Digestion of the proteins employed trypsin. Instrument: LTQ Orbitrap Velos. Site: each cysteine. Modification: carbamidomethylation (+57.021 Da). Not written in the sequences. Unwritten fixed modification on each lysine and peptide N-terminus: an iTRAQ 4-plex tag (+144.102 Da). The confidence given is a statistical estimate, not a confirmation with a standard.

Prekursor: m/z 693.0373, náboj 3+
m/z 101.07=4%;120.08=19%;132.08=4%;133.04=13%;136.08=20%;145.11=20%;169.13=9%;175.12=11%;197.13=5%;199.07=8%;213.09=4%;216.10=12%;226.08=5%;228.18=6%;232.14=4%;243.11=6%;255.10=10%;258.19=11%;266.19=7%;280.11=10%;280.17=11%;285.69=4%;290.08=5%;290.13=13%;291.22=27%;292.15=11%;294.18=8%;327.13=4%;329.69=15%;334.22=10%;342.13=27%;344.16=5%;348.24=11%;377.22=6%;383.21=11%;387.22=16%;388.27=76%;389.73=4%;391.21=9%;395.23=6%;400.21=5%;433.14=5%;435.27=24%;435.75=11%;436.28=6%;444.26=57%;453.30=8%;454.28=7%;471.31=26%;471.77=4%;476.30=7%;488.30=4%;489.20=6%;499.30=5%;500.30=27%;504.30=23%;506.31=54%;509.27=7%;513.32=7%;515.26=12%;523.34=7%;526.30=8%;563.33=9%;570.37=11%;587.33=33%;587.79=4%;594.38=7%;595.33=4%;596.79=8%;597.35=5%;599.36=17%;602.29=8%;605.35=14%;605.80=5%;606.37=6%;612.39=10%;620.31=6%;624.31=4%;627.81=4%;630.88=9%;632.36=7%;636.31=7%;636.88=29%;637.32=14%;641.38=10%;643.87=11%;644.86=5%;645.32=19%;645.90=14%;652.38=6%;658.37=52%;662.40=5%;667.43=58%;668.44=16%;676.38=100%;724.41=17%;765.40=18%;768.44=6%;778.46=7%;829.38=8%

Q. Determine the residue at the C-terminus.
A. K (lysine).

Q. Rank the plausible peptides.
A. M[Oxidation]VITAPPVTNQPVT[Phospho]PK [99%]

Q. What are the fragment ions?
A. Q immonium at 101.07, intact tag at 145.11, y4-H3PO4^2+ at 285.69, y1 at 291.22, b1 at 292.15, int(PPV) at 294.18, y5-H3PO4^2+ at 334.22, int(TNQ) at 344.16, y5^2+ at 383.21, y2 at 388.27, b2 at 391.21, int(PPVT) at 395.23, y3-H3PO4 at 471.31, a3 at 476.30, b3 at 504.30, int(PPVTN) at 509.27, y4-H3PO4 at 570.37, b4-H2O at 587.33, b5-CH4SO at 612.39, y11-H3PO4^2+ at 652.38, b5-H2O at 658.37, y5-H3PO4 at 667.43, b5 at 676.38, y5 at 765.40

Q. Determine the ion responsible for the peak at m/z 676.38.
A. m/z 676.38 is identified as b5, representing the first 5 residues (MVITA), charge 1+.

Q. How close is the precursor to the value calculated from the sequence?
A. Taking 693.0384 as the calculated m/z, the error equals -1.6 ppm.